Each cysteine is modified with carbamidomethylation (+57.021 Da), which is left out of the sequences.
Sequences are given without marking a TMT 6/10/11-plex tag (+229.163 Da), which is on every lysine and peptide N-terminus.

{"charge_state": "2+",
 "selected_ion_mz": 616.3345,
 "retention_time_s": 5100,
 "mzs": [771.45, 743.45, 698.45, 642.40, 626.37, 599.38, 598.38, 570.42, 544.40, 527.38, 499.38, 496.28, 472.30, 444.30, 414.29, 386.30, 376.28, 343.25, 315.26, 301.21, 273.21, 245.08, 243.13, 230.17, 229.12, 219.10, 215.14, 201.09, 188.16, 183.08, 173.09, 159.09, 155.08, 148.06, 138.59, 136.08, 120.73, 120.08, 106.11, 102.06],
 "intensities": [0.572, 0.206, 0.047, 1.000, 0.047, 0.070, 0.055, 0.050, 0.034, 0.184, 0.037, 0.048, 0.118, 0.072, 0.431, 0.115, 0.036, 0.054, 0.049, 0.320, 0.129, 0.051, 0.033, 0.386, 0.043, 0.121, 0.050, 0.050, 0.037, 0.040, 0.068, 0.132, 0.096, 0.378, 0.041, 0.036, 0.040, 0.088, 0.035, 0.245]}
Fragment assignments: 148.06 y1, 219.10 y2, 301.21 b1, 414.29 b2, 527.38 b3, 642.40 b4, 771.45 b5, 201.09 y2-H2O, 273.21 a1, 386.30 a2, 499.38 a3, 743.45 a5, 215.14 internal-EI-CO, 229.12 internal-ID, 243.13 internal-EI, 245.08 internal-DE, 102.06 imm E, 230.17 tag ion
Best hit: ALIDEIEAE (very high)
Modifications: only the fixed ones
Calculated monoisotopic mass: 1230.6546 Da
Error: -0.2 ppm
Explained intensity: 77%
Bond coverage: 7 of 8

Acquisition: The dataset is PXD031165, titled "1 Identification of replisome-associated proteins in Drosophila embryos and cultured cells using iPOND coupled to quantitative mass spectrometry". The sample analysed here came from Drosophila melanogaster. The sample: material: whole embryos; time: 3-5 h after egg laying (post-MZT); extract: iPOND streptavidin pull-down of EdU-labelled nascent chromatin; multiplexed conditions: EdU pulse and thymidine chase replicates. Cleaved with trypsin. The peptide ions were fragmented by HCD.